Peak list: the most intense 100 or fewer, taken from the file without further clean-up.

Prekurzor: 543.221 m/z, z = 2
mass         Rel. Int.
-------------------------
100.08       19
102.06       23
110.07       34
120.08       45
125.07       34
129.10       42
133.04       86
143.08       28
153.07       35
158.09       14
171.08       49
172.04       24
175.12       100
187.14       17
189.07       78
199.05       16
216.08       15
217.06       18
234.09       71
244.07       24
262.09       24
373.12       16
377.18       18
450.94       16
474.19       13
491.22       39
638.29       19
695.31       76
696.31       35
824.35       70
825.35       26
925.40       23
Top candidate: C(cam)TEGFNSDR, confident, 99%
Chemical formula: C42H64N14O18S | Calculated monoisotopic mass: 1084.4244 Da | Explained intensity: 63% | Organism: Equus caballus | Measured neutral mass: 1084.427 Da
Peak annotations: 102.06 (immonium E) | 120.08 (immonium F) | 133.04 (a1) | 158.09 (y1-NH3) | 175.12 (y1) | 234.09 (a2) | 244.07 (b2-H2O) | 262.09 (b2) | 373.12 (b3-H2O) | 377.18 (y3) | 474.19 (y4-NH3) | 491.22 (y4) | 638.29 (y5) | 695.31 (y6) | 696.31 (y6 isotope) | 824.35 (y7) | 825.35 (y7 isotope) | 925.40 (y8)

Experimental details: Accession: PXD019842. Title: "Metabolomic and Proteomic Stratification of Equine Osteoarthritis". The specimen is from Equus caballus. Conditions of this sample: material: synovial fluid; extract: native (no depletion). Digested with trypsin. The instrument used was Q Exactive.